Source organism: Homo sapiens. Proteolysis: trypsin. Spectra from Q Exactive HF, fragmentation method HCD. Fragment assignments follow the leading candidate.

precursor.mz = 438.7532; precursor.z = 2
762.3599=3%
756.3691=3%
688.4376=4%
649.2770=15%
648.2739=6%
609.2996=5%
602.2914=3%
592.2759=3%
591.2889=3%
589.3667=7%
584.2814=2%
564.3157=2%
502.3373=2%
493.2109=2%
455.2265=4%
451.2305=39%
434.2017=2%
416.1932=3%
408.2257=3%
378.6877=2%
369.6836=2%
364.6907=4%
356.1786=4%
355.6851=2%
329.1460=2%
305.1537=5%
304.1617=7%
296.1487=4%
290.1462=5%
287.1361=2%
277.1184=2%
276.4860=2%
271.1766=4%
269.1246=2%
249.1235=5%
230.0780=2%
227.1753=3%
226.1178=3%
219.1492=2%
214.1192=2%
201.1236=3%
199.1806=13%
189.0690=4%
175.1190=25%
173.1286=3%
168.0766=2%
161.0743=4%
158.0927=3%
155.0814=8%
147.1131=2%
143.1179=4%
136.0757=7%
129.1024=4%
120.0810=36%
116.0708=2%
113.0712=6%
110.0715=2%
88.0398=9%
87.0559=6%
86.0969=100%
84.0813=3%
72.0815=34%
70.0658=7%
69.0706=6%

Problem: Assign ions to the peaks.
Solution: {"immonium V": 72.0815, "immonium L/I": 86.0969, "y(1)-NH3": 158.0927, "a(2)": 161.0743, "y(1)": 175.1190, "b(2)": 189.0690, "y(2)-NH3": 271.1766, "y(4)": 502.3373, "y(5)": 589.3667, "y(6)": 688.4376}

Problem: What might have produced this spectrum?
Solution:
1. GMVSTLLR, 95%

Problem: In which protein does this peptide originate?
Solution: Mitochondrial basic amino acids transporter (SLC25A29, Q8N8R3), residues 153 to 160.

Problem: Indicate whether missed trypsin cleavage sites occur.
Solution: Missed cleavages: none.

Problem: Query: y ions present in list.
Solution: y1, y4, y5 and y6.

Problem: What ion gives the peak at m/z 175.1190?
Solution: The peak at m/z 175.1190 is y(1): the last residue (R), charge 1+.